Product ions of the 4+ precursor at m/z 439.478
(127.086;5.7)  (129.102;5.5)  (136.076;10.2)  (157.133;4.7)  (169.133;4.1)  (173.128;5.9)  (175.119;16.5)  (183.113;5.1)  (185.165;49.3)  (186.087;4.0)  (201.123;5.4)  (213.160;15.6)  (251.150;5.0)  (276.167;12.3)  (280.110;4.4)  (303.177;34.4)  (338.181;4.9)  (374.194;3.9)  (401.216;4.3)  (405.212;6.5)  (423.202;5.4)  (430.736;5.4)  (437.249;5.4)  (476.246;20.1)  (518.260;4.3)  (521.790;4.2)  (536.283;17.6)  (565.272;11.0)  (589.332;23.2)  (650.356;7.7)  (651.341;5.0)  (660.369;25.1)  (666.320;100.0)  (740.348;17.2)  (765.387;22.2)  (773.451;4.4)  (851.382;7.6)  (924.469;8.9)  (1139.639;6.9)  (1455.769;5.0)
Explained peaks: 175.119 y1+; 276.167 y2+; 405.212 y3+; 476.246 y4+; 589.332 y5+; 660.369 y6+; 773.451 y7+; 1455.769 y13+; 423.202 b9++
Potential peptides: {"GGQGPDHPVHLAIAETR": "confident, 99%"}
Formula: C75H119N25O24 | Monoisotopic mass: 1753.8860 Da | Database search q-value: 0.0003 | Observed mass: 1753.883 Da | Order taken from the database: G1-G4, P5-V9

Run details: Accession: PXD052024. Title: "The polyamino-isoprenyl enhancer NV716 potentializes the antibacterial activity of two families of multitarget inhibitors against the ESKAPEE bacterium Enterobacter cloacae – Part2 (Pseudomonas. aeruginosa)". The sample analysed here came from Pseudomonas aeruginosa BWHPSA046. Experimental condition: strain: PAO1; material: total cell lysate; extract: streptavidin enrichment of desthiobiotin-clicked proteins. Peptides were produced with trypsin as the protease. Analysis was carried out on Q Exactive Plus. Peaks come from MaxQuant's processed lists, in which most multiply charged fragments are given as 1+.